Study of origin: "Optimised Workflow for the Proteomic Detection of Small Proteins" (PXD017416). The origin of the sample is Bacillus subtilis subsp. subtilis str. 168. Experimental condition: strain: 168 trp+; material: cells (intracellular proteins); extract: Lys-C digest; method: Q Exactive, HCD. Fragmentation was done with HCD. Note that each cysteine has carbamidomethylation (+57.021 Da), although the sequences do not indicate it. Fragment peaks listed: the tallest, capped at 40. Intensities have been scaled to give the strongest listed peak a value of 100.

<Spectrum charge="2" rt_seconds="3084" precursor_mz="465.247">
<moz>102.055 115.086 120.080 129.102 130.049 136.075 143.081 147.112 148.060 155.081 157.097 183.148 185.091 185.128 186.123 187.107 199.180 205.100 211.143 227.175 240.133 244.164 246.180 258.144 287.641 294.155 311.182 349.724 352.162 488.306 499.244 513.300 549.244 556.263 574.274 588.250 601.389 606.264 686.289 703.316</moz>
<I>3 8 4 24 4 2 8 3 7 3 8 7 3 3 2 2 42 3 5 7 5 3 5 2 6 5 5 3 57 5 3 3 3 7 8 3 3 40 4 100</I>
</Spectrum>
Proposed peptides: {"LLPGRMGGE": "98%"}
PTMs: none
Chemical formula: C39H68N12O12S
Calculated mass: 928.4800 Da
Cleavages seen: 4 of 8
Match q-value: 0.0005
Protein's organism: Bacillus subtilis
Order not shown by the fragments: R5-G8
Peak assignments: 148.060 is y1 +E, 549.244 is y5, 606.264 is y6 +G, 703.316 is y7 +P, 352.162 is y7^2, 227.175 is b2 +LL, 130.049 is y1-H2O, 588.250 is y6-H2O, 686.289 is y7-NH3, 199.180 is a2, 155.081 is int. PG, 183.148 is int. LP-CO, 211.143 is int. LP, 311.182 is int. PGR, 499.244 is int. PGRMG, 556.263 is int. PGRMGG, 102.055 is immonium E